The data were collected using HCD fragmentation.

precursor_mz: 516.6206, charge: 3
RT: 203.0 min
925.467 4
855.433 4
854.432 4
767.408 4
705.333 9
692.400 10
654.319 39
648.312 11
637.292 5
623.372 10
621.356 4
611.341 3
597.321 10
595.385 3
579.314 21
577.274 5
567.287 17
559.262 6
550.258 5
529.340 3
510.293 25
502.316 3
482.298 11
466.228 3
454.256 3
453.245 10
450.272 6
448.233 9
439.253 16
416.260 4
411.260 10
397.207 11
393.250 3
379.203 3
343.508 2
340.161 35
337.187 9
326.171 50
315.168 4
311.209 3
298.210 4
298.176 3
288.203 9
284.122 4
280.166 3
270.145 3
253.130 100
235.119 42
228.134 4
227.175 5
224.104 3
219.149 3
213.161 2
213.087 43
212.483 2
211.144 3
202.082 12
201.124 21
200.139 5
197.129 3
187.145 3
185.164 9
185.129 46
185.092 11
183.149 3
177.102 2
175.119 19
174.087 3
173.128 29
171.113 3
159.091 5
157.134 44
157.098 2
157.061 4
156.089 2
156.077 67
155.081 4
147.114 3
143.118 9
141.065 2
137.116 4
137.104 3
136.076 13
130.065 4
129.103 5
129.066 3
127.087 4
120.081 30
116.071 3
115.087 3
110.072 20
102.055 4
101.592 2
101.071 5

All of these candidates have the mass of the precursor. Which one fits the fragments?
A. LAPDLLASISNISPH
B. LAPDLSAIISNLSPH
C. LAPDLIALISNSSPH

A
Matches among the b and y ions: 13 for A, 11 for B and 9 for C.

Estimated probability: 0.99
Annotation: imm H 110.072 | y1 156.077 | internal-SP-CO 157.098 | a2 157.134 | internal-SI-CO 173.128 | internal-SN-CO 174.087 | internal-SP 185.092 | b2 185.129 | internal-NI-CO 200.139 | internal-SI 201.124 | internal-SN 202.082 | internal-PD 213.087 | internal-LL 227.175 | internal-NI 228.134 | y2-H2O 235.119 | y2 253.130 | internal-ISP-H2O 280.166 | internal-APD 284.122 | internal-ISP 298.176 | internal-LLA 298.210 | internal-ISN 315.168 | internal-PDL 326.171 | y3 340.161 | b4-H2O 379.203 | b4 397.207 | internal-PDLL 439.253 | y4 453.245 | a5 482.298 | b5 510.293 | y5-NH3 550.258 | y5 567.287 | a6 595.385 | internal-PDLLAS 597.321 | b6 623.372 | y6-NH3 637.292 | y6 654.319 | y7 767.408 | y8 854.432 | y8 13C 855.433 | y9 925.467